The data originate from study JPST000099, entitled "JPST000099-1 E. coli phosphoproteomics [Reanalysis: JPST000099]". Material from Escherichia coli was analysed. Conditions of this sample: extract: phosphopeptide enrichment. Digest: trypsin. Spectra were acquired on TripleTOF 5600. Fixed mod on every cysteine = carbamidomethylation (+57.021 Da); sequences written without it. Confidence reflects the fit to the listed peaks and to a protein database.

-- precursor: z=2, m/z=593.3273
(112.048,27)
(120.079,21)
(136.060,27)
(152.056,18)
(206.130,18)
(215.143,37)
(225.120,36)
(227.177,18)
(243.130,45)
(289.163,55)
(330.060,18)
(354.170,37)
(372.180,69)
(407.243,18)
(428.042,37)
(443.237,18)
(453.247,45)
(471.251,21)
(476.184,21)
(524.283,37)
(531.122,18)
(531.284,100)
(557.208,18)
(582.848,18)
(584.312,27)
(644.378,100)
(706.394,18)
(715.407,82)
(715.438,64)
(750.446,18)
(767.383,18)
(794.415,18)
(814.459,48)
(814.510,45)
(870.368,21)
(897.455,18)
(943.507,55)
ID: ELEVALLENR [very strong]
Formula: C51H88N14O18 | Calculated mass: 1184.6401 Da | Mass error: -0.0 ppm | Share of listed intensity explained: 53% | Cleavages seen: 6 of 9 | Organism: Escherichia coli
Ions assigned: [(289.163, "y(2)"), (531.284, "y(4)"), (644.378, "y(5)"), (715.407, "y(6)"), (943.507, "y(8)"), (243.130, "b(2)"), (372.180, "b(3)"), (471.251, "b(4)"), (225.120, "b(2)-H2O"), (354.170, "b(3)-H2O"), (750.446, "b(7)-H2O"), (215.143, "a(2)"), (584.312, "precursor-H2O++"), (227.177, "int. LL")]